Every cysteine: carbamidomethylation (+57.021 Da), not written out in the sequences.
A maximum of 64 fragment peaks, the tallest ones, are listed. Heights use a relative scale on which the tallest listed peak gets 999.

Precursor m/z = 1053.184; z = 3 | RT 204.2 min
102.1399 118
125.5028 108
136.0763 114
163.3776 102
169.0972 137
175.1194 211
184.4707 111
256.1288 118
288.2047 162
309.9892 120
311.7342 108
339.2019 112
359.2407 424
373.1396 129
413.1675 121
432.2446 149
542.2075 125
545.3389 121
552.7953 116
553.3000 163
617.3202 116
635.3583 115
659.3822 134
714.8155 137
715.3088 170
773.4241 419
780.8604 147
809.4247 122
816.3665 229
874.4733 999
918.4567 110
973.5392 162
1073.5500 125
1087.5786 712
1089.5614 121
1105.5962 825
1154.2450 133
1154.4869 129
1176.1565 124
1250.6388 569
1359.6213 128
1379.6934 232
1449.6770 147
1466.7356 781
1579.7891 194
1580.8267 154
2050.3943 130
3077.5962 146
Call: QTAEESGITNSASSTLLSEYNVTNNSVALR as its M+1 isotope
Confidence: highly likely
Modifications: none; Molecular formula: C130H214N38O53; Bonds covered: 14 of 29; Protein: Cell division cycle 5-like protein (CDC5L, Q99459); Protein positions: 322-351; Species: Homo sapiens; Measured neutral mass: 3156.530 Da (M+1 peak); Order taken from the database: Q1-I8, T9-L16, S26-V27
Assigned peaks: 874.4733 [y8], 1466.7356 [y13], 1087.5786 [y10], 1250.6388 [y11], 359.2407 [y3], 773.4241 [y7], 1379.6934 [y12], 816.3665 [b8], 175.1194 [y1], 1579.7891 [y14], 973.5392 [y9], 288.2047 [y2], 1449.6770 [y13-NH3], 659.3822 [y6], 542.2075 [b5-NH3], 545.3389 [y5], 413.1675 [b4-NH3], 617.3202 [y11-NH3++], 136.0763 [imm Y]

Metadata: The sample was prepared from Homo sapiens. Recorded for this sample: fraction: 06. Proteins were subjected to digestion with trypsin. Fragmentation mode: HCD.